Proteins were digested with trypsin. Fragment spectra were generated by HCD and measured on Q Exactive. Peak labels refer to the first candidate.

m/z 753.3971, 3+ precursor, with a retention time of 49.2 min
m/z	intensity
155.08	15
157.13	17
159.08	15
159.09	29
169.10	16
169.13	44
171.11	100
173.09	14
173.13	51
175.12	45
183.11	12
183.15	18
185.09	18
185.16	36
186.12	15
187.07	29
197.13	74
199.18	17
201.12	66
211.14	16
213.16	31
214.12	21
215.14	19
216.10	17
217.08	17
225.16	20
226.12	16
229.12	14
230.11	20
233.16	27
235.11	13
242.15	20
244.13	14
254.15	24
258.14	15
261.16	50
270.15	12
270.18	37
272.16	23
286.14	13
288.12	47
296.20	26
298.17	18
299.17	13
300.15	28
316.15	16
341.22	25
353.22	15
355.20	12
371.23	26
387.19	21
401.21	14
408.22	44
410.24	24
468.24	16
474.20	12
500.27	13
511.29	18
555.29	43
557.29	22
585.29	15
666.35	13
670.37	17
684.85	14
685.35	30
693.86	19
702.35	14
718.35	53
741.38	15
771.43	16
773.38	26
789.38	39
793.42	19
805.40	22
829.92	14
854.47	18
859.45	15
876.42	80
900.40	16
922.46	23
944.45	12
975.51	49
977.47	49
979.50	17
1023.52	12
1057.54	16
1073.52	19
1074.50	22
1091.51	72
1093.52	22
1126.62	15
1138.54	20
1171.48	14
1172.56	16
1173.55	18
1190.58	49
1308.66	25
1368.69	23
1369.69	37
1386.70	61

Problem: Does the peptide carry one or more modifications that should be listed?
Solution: No.

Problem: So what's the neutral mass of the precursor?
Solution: First m/z − 1.00728, then × 3: 2257.169 Da.

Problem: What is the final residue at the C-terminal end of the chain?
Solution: That is lysine (K).

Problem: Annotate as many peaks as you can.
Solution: y(2) +NK at 261.16; y(3) +F at 408.22; y(4) +F at 555.29; y(5) +Y at 718.35; y(6) +A at 789.38; y(7) +S at 876.42; y(8) +T at 977.47; y(9) +N at 1091.51; y(10) +V at 1190.58; y(12) +PV at 1386.70; y(12)++ at 693.86; b(2) +GI at 171.11; b(3) +V at 270.18; b(4) +T at 371.23; b(6) +DA at 557.29; b(7) +I at 670.37; b(8) +T at 771.43; y(2)-NH3 at 244.13; y(9)-H2O at 1073.52; y(9)-NH3 at 1074.50; y(10)-H2O at 1172.56; y(10)-NH3 at 1173.55; y(12)-H2O at 1368.69; y(12)-NH3 at 1369.69; y(12)-H2O++ at 684.85; y(12)-NH3++ at 685.35; b(4)-H2O at 353.22; b(5)-H2O at 468.24; b(9)-H2O at 854.47; int. PVV at 296.20; int. TPV at 298.17; int. DAI at 300.15; int. VTD at 316.15; int. VTDA at 387.19; int. PVVN at 410.24; int. PVVNT at 511.29

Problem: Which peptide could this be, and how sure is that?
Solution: GIVTDAITTPVVNTSAYFFNK (99%)